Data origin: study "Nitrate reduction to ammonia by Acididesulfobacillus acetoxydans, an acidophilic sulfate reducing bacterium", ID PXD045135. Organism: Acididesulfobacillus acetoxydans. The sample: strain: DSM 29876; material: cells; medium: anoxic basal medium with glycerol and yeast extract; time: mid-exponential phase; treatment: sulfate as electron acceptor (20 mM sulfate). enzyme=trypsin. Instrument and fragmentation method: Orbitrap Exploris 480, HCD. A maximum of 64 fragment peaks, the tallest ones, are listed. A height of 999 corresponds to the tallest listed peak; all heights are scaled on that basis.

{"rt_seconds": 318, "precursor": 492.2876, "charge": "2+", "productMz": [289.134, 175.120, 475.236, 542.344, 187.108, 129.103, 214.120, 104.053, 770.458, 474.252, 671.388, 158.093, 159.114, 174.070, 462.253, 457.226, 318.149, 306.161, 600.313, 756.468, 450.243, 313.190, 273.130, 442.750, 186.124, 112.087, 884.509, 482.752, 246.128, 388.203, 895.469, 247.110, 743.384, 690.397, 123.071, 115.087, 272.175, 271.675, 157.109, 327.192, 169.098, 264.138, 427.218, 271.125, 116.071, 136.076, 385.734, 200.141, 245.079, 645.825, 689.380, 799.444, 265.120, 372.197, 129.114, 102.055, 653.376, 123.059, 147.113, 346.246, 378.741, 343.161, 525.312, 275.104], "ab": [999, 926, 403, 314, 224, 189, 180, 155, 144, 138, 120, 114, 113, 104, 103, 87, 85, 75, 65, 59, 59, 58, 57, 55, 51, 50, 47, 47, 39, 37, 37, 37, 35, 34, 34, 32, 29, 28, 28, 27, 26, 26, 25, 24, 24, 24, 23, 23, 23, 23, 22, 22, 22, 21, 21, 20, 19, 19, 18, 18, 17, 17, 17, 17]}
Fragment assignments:
ion	m/z
imm(E)	102.055
imm(R-NH3)	112.087
imm(R)	129.114
y1-H2O	157.109
y1-NH3	158.093
y1	175.120
a2	186.124
b2	214.120
y5²⁺	271.675
b3	313.190
y6-H2O²⁺	327.192
int. NVE	343.161
y7²⁺	385.734
y8²⁺	442.750
y5-NH3	525.312
y5	542.344
y6-H2O	653.376
y6	671.388
y7	770.458
y8	884.509
Best hit: VNVEPAKAR
Probability correct: 0.99
Alternative assignments: none found
Monoisotopic mass: 982.5560 Da
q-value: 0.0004
Species: Acididesulfobacillus acetoxydans
Residues whose order the peaks leave open: P5-A8